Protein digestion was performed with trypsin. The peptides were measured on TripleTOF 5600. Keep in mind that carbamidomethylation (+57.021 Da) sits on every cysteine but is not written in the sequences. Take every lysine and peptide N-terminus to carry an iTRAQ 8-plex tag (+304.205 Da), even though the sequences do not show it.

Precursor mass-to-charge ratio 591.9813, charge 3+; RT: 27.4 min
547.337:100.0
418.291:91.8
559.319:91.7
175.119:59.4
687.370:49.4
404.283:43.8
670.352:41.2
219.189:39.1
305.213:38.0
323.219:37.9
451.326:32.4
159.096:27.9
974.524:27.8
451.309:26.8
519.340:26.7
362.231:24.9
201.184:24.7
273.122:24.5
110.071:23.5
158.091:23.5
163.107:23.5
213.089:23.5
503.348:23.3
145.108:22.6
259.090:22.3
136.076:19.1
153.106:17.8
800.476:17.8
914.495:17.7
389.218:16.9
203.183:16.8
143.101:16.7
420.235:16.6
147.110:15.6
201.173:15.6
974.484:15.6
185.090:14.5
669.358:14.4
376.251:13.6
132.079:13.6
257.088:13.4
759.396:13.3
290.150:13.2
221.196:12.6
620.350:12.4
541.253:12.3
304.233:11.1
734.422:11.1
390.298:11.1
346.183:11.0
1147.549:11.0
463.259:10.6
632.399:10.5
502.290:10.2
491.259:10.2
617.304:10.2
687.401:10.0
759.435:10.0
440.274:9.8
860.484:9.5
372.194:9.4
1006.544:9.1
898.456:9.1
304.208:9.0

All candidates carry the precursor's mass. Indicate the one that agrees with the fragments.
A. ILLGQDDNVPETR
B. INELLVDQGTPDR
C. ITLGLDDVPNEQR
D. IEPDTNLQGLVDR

IEPDTNLQGLVDR (D). Matched b and y ions: 2 for A, 3 for B, 3 for C and 13 for D.

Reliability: 99%
Ions assigned: 158.091 y1-17; 175.119 y1; 185.090 int PD-28; 213.089 int PD; 273.122 y2-17; 290.150 y2; 305.213 tag ion; 372.194 y3-17; 389.218 y3; 390.298 a1; 418.291 b1; 502.290 y4; 519.340 a2; 541.253 int PDTNL; 547.337 b2; 559.319 y5; 669.358 y6-18; 670.352 y6-17; 687.370 y6; 759.435 b4; 800.476 y7; 860.484 b5; 914.495 y8; 974.524 b6